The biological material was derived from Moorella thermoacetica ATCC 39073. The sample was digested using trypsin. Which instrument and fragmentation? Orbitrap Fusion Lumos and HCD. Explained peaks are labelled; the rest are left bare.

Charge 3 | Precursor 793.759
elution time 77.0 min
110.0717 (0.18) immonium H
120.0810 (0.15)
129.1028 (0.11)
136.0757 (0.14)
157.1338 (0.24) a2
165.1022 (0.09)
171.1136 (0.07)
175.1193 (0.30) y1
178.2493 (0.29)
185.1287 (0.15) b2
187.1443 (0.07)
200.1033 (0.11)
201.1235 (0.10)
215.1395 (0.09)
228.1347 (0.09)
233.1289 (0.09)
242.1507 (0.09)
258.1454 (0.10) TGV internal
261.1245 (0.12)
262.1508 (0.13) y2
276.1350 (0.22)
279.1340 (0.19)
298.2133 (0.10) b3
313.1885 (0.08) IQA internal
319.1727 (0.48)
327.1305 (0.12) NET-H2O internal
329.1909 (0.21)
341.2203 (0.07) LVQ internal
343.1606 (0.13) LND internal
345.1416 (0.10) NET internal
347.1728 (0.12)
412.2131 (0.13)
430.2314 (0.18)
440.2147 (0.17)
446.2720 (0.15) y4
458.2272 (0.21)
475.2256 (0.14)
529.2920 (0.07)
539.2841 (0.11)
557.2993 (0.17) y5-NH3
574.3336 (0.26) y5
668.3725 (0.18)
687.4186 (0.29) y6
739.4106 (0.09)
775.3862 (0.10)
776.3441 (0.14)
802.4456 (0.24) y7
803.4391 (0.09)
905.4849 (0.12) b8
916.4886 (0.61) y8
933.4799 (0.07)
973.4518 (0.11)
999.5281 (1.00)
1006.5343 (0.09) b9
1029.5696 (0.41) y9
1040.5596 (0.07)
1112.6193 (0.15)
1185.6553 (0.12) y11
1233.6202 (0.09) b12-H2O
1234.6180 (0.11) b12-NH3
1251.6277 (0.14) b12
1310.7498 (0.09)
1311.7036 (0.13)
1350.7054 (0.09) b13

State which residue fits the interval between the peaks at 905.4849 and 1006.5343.
gap=101.0494; residue=threonine (T); residue mass=101.0477

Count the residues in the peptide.
The peptide has 22 residues.

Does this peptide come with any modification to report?
Nope.

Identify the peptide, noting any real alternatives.
AILVQHNETSTGVLNDIQAISR - 99%